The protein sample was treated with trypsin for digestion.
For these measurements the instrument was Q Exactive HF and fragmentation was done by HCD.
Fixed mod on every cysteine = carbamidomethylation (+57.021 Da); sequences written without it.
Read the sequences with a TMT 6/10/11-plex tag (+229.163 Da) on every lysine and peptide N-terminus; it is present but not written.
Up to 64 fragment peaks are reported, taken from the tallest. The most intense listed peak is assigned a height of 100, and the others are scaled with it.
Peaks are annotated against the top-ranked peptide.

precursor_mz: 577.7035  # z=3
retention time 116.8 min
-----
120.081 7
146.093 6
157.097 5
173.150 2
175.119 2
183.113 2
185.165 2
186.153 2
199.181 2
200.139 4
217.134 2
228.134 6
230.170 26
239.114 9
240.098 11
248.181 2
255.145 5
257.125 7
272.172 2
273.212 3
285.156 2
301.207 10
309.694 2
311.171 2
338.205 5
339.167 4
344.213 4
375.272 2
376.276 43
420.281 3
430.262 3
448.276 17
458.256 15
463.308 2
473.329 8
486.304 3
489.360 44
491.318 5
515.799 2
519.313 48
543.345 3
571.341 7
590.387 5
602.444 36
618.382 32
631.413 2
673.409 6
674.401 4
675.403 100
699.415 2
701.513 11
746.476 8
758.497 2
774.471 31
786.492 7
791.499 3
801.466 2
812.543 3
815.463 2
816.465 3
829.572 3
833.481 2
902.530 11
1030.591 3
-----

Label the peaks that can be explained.
120.081,imm. F
157.097,int(VG)
200.139,int(VQ-CO)
228.134,int(VQ)
230.170,cleaved tag
257.125,int(QQ)
273.212,a1
285.156,int(GVQ)
301.207,b1
376.276,y1
420.281,a2
430.262,b2-H2O
448.276,b2
489.360,y2
491.318,a3
519.313,b3
590.387,a4
602.444,y3
618.382,b4
675.403,b5
701.513,y4
746.476,a6
774.471,b6
812.543,y5-NH3
829.572,y5
902.530,b7
1030.591,b8

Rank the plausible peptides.
AFAVGVQQVLLK (confidence 99%)
Probably co-isolated: NNLPFLTNVTLPR, 3+, precursor 576.67. Ions: y1 175.119, y2 272.172, b2 458.256, y4 486.304, b3 571.341, y6 699.415, b5 815.463